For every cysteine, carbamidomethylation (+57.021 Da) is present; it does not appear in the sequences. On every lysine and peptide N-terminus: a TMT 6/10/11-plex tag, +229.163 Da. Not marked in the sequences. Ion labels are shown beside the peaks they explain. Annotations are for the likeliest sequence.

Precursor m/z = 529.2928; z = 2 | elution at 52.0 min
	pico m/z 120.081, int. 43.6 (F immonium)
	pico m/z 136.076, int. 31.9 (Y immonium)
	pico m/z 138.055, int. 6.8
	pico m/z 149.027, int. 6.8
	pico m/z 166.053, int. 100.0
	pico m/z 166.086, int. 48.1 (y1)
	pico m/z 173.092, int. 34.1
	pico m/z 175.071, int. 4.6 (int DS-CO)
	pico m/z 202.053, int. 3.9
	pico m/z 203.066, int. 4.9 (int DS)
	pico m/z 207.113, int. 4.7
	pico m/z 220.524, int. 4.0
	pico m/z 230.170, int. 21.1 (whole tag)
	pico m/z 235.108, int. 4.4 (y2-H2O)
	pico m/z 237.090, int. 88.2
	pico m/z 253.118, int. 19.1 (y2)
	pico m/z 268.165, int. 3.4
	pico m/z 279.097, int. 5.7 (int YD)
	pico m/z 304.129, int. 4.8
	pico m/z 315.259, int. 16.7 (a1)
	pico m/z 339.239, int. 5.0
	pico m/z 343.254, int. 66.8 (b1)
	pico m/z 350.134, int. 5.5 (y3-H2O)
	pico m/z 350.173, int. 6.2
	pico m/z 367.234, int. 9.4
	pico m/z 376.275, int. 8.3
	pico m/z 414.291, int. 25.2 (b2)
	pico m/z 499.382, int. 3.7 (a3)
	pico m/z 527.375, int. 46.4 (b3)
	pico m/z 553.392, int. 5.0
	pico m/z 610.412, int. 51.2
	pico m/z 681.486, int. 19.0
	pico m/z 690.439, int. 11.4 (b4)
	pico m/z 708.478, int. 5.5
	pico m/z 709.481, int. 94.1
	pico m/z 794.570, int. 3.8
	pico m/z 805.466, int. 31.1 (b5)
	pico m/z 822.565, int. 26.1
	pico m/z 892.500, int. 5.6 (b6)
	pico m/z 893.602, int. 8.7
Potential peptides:
1. LALYDSF (prob. 99%)
PTMs: only the fixed ones | Formula: C48[13C]4H77N8[15N]O14 | Monoisotopic mass: 1056.5695 Da | Intensity explained: 44% | Bonds covered: 6 of 6 | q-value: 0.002

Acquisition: Sample origin: Oceanidesulfovibrio marinus. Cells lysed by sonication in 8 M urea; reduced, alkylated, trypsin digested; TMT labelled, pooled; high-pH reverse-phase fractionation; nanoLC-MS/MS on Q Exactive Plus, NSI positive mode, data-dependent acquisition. The sample: run type: fraction series; strain: CS1; material: cells. Digestion enzyme: trypsin. Run on Q Exactive Plus, fragmented with HCD.